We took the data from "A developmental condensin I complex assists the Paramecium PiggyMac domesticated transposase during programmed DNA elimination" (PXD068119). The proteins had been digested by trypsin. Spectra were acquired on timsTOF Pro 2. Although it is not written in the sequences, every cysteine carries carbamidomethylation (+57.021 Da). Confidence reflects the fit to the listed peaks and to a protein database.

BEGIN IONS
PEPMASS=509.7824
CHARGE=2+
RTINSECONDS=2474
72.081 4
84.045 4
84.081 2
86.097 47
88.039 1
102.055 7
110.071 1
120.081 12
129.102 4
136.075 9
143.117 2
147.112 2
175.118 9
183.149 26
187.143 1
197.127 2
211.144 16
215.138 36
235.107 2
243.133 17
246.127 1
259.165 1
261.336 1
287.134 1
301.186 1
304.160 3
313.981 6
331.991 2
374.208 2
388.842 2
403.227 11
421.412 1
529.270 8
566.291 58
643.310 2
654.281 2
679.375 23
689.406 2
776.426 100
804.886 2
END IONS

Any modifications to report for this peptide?
No modification to report.

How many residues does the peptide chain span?
Its length is 8 residues.

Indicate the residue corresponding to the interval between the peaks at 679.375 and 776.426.
The gap amounts to 97.051; the matching residue is proline (P) at residue mass 97.053.

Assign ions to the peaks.
* 175.118 = y1 +R
* 304.160 = y2 +E
* 403.227 = y3 +V
* 566.291 = y4 +Y
* 679.375 = y5 +L
* 776.426 = y6 +P
* 243.133 = b2 +LE
* 287.134 = y2-NH3
* 215.138 = a2
* 183.149 = int. PL-CO
* 211.144 = int. PL
* 374.208 = int. PLY
* 72.081 = imm V
* 84.045 = imm E-H2O
* 86.097 = imm L/I
* 102.055 = imm E
* 136.075 = imm Y

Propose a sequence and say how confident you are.
1) LEPLYVER: 99%

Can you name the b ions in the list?
b2.

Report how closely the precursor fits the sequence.
From the calculated m/z, 509.7820, an error of +0.7 ppm follows.

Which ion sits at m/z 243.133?
Identity of m/z 243.133: b2 - the first 2 residues (LE), charge 1+.